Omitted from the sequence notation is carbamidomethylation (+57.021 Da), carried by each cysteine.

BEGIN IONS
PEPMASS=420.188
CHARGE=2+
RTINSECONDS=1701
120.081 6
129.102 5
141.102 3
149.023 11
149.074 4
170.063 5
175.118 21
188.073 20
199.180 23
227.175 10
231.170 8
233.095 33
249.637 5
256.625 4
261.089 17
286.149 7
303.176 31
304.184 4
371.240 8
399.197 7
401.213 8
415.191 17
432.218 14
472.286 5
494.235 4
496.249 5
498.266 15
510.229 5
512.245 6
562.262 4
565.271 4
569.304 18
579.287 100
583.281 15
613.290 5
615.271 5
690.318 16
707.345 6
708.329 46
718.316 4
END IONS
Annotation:
175.118: y1 +R
303.176: y2 +Q
432.218: y3 +E
579.287: y4 +F
708.329: y5 +Q(+0.98)
261.089: b2 +MQ(+0.98)
286.149: y2-NH3
415.191: y3-NH3
562.262: y4-NH3
690.318: y5-H2O
233.095: a2
120.081: imm(F)
Peptide: MQ(+0.98)FEQR
Assignment confidence: 99%
Mods: deamidation on Q2 | Formula: C35H54N10O12S | Bond coverage: 5 of 5 | Source protein: Nexilin (NEXN, Q0ZGT2) | Position in protein: 540-545 | Order taken from the database: none

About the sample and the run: The specimen is from Homo sapiens. The proteins underwent trypsin digestion. MS2 fragmentation method: HCD.